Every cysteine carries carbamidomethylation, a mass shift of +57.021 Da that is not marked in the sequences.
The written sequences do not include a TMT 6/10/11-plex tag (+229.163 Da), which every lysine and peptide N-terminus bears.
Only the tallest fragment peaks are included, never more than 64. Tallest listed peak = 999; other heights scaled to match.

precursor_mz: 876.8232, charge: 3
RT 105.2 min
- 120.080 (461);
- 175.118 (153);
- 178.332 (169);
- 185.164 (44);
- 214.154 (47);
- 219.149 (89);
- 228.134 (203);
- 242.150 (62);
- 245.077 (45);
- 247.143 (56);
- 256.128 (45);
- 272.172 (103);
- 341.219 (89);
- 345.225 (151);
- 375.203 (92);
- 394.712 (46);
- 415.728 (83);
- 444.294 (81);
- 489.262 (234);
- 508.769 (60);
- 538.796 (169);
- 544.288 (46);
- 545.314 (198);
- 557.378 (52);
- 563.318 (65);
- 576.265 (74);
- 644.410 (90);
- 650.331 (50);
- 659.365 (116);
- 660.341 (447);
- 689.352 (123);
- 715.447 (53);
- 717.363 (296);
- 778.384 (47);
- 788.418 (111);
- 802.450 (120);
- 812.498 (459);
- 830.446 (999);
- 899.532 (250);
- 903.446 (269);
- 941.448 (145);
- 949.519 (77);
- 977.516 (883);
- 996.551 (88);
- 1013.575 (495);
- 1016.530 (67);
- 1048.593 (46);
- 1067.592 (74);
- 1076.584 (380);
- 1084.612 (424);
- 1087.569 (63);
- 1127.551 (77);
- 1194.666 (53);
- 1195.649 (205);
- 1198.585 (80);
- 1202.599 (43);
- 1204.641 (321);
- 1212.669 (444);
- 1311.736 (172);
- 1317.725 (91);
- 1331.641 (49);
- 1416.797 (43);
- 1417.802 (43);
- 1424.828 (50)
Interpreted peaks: {"830.446": "b6", "977.516": "b7", "1013.575": "y10", "120.080": "imm F", "812.498": "y8", "660.341": "b4", "1212.669": "y12", "1084.612": "y11", "1076.584": "b8", "1204.641": "b9", "717.363": "b5", "899.532": "y9", "1195.649": "y12-NH3", "228.134": "internal-VQ", "545.314": "b3", "1311.736": "y13", "175.118": "y1", "345.225": "y3", "802.450": "a6", "375.203": "internal-FVQ", "1317.725": "b10", "644.410": "y6", "219.149": "internal-FV-CO", "341.219": "internal-VQL", "996.551": "y10-NH3", "444.294": "y4", "949.519": "a7", "1067.592": "y11-NH3", "242.150": "internal-QL", "247.143": "internal-FV", "715.447": "y7", "1194.666": "y12-H2O", "557.378": "y5", "1424.828": "y14", "214.154": "internal-QL-CO", "1048.593": "a8", "256.128": "internal-SPA", "1417.802": "b11 isotope", "1416.797": "b11"}
Peptide: SIDN[Deamidated]GIFVQLVQANSPASLVGLR
Certainty: confident
Also possible: nothing close
Mods: deamidation on N4
Error: -0.3 ppm
Protein match: Syntenin-1 (SDCBP, O00560)
Order taken from the database: S1-D3, G21-L22

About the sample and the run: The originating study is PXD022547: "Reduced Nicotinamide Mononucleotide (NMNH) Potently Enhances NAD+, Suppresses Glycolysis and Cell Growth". This sample is of Homo sapiens origin. Sample conditions: material: cultured cells. Digestion protease: trypsin. Instrument used: Orbitrap Fusion Lumos. Fragmentation used: HCD.